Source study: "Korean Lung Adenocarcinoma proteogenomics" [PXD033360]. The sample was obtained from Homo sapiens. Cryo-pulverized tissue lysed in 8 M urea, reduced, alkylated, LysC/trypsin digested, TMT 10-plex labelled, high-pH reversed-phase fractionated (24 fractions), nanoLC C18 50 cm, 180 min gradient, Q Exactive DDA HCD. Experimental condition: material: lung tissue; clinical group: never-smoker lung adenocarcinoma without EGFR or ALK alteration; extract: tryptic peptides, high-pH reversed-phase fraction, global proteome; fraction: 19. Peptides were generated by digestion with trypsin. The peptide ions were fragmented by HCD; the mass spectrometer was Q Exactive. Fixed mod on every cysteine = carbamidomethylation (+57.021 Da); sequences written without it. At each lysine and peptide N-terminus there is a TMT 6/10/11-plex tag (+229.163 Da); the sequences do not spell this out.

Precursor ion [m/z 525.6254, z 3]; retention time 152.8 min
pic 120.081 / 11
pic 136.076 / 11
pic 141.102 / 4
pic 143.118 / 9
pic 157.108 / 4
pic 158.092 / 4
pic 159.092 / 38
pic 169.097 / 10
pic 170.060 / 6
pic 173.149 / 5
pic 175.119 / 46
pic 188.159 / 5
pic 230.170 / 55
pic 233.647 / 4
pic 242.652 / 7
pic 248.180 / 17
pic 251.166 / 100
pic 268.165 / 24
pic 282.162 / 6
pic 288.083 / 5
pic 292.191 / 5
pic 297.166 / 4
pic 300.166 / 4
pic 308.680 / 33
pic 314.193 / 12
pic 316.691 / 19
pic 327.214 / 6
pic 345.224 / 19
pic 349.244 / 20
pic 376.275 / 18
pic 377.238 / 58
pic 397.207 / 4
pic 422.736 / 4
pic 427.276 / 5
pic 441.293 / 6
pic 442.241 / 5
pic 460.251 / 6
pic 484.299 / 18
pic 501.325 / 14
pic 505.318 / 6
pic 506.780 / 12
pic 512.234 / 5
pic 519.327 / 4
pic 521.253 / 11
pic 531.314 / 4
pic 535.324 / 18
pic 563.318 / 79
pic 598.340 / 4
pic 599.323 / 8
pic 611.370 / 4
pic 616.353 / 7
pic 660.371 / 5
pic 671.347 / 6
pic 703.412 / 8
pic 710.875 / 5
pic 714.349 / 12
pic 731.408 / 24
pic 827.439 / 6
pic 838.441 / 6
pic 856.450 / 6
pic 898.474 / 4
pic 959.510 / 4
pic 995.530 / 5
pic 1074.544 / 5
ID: FWPAIDDGLRR
P(correct): 0.99
Modified residues: only the fixed ones | Matched intensity: 76% | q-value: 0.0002 | Measured neutral mass: 1573.854 Da | Residues the ladder does not order: I5-D6, G8-R10
Fragment annotation:
120.081,imm. F
141.102,int(PA-28)
157.108,y1-18
158.092,y1-17
159.092,imm. W
169.097,int(PA)
175.119,y1
230.170,cleaved tag
242.652,y4-17(2+)
251.166,y4(2+)
288.083,int(DDG)
300.166,y5-17(2+)
308.680,y5(2+)
314.193,y2-17
327.214,int(GLR)
349.244,a1
377.238,b1
397.207,int(PAID)
422.736,y7(2+)
427.276,y3-17
442.241,int(DGLR)
484.299,y4-17
501.325,y4
506.780,y9(2+)
512.234,int(PAIDD)
535.324,a2
563.318,b2
598.340,y5-18
599.323,y5-17
616.353,y5
660.371,b3
703.412,a4
714.349,y6-17
731.408,b4
827.439,y7-17
898.474,y8-17
959.510,b6
995.530,y9-17
1074.544,b7